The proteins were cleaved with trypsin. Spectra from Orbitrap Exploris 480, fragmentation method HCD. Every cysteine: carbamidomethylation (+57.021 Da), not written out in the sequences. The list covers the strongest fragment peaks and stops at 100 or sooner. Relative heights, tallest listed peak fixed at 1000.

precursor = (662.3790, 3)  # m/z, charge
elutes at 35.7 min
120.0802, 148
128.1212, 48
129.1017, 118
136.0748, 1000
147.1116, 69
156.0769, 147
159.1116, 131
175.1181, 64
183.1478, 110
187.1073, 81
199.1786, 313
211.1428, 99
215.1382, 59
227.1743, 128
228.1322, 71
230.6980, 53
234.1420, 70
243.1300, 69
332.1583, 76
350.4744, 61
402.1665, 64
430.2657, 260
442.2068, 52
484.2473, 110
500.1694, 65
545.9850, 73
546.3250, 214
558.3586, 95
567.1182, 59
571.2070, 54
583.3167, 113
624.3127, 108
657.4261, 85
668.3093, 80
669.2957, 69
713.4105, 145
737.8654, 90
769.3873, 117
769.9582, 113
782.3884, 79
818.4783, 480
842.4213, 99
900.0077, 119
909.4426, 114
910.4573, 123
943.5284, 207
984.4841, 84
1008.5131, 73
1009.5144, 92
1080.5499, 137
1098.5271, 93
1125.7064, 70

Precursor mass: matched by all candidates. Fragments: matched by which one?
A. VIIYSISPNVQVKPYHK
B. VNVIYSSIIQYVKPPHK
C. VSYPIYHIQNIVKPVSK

C; VSYPIYHIQNIVKPVSK. b and y ions that find a matching peak: 3 for A, 2 for B and 12 for C.

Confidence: high
Labelled peaks: 129.10 (y1-H2O) | 136.07 (imm. Y) | 147.11 (y1) | 159.11 (a2) | 183.15 (internal PI-CO) | 187.11 (b2) | 211.14 (internal PI) | 228.13 (internal NI) | 234.14 (y2) | 332.16 (b3-H2O) | 430.27 (y4) | 545.99 (y14+++) | 558.36 (y5) | 657.43 (y6) | 713.41 (y12++) | 769.96 (y13++) | 818.48 (y14++) | 842.42 (b7-H2O) | 900.01 (y15++) | 943.53 (y16++) | 1125.71 (y10)